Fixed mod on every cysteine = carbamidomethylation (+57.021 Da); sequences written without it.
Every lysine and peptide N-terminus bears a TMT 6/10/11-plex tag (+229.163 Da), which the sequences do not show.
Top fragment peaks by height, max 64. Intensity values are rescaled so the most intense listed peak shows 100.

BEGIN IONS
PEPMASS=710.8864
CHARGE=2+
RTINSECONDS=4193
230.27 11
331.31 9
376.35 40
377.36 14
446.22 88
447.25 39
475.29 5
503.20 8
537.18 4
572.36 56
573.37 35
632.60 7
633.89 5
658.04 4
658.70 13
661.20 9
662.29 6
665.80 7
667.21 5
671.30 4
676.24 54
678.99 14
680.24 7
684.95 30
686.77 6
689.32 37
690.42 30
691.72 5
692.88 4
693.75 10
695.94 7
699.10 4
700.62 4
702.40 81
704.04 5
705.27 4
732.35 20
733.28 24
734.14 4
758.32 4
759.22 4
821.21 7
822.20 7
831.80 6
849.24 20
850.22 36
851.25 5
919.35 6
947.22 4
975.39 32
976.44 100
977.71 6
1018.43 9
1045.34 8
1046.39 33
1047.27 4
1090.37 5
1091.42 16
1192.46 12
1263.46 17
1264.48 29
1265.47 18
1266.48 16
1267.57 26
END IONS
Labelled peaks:
  376.35 y1
  572.36 y3
  732.35 y4
  975.39 y6
  331.31 b1
  446.22 b2
  503.20 b3
  689.32 b4
  849.24 b5
  1045.34 b7
  671.30 b4-H2O
  377.36 y1 isotope
Candidates, best first:
#1 TDGWCPVK: secure
Elemental formula: C58[13C]8H103N13[15N]2O17S
Precursor mass error: -0.3 ppm
Intensity explained: 29%
Bonds covered: 6 of 7
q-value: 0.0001

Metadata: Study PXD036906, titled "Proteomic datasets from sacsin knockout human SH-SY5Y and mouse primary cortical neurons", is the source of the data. Species of origin: Mus musculus. Proteins were digested with trypsin. For these spectra the fragmentation method was CID. The fragment scans are low resolution (about ±0.5 m/z).